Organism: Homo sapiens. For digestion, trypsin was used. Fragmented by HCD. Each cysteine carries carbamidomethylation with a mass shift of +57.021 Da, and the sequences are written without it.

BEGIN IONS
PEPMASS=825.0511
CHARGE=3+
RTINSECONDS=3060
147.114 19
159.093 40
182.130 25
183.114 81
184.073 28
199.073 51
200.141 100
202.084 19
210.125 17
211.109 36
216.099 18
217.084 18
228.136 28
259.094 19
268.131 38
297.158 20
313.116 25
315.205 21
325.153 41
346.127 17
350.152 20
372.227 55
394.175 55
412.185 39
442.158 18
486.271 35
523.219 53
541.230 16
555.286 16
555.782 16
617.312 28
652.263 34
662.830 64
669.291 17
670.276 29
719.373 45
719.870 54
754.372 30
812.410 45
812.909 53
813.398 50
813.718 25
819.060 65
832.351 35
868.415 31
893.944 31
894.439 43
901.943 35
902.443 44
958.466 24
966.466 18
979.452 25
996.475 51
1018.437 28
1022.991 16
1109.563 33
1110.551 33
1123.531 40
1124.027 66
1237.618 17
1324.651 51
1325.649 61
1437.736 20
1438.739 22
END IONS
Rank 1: QVGGSEEYWLSQIQNHMNGPAK - fairly confident, 90%
Mods: none | Precursor error: -7.2 ppm | Cleavages seen: 17 of 21 | Precursor neutral mass: 2472.131 Da
Assignments:
mz,ion
200.141,a2
1124.027,y20++ 13C
819.060,precursor-H2O+++
662.830,y12++
1325.649,y12 13C
372.227,y4
719.870,y13++ 13C
812.909,y14++ 13C
199.073,internal-SE-H2O
996.475,y9
1324.651,y12
812.410,y14++
719.373,y13++
894.439,y15++ 13C
325.153,b4-NH3
1123.531,y20++
159.093,imm(W)
412.185,b5-NH3
268.131,b3-NH3
211.109,b2-NH3
832.351,b8-H2O
486.271,y5
1109.563,y10
893.944,y15++
868.415,y8
754.372,y7
670.276,b7-NH3
1018.437,b9-H2O
228.136,b2
617.312,y6
184.073,internal-GGS-H2O
979.452,y9-NH3
958.466,y16++
1438.739,y13 13C
315.205,y3
1437.736,y13
350.152,internal-YW
147.114,y1
259.094,internal-EE
202.084,internal-GGS
216.099,internal-SQ
217.084,internal-SE
346.127,internal-SEE
210.125,b2-H2O
1237.618,y11
669.291,b7-H2O
555.286,y10++
541.230,b6-NH3
1022.991,y17++